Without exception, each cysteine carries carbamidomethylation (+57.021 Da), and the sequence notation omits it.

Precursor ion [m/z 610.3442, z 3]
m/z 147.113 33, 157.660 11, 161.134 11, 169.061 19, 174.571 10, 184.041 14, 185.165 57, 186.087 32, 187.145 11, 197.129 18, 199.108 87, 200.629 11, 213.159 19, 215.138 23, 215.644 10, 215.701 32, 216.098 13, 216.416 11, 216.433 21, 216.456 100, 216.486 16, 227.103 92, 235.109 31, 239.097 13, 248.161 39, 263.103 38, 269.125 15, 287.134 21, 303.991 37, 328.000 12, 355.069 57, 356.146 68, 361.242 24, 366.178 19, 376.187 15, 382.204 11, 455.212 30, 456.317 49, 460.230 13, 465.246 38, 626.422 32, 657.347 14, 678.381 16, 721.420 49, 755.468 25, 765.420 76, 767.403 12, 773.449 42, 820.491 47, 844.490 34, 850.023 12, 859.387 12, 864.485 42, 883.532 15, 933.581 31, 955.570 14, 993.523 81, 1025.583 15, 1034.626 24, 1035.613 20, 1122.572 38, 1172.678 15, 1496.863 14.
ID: VISASQAFAAQEGLPVLK [near certain, 99%]
Theoretical neutral mass: 1828.0094 Da
Error: +0.7 ppm
Explained intensity: 19%
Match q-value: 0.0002
Protein: 1-acylglycerol-3-phosphate O-acyltransferase 5 (AGPAT5, A0A3S5ZPU2)
Location: 184-201
Observed mass: 1828.011 Da
Stretches of unproven order: V1-I2, A4-A7, G13-L14, P15-L17
What each peak is: [(147.113, "y1"), (185.165, "a2"), (213.159, "b2"), (456.317, "y4"), (626.422, "y6"), (657.347, "b7"), (755.468, "y7"), (765.420, "y15++"), (883.532, "y8"), (1025.583, "y10"), (1172.678, "y11")]
Further peaks fit a co-eluting peptide: GQTLVVQFTVK [z=2] - b2 186.087, b3 287.134, y6 721.420, y7 820.491, y8 933.581, y9 1034.626

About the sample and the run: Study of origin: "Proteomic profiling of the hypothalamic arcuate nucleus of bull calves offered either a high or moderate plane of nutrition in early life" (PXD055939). organism=Bos taurus. Recorded for this sample: material: hypothalamic arcuate nucleus. The sample was digested using trypsin. The peptide ions were fragmented by HCD; the mass spectrometer was Q Exactive HF.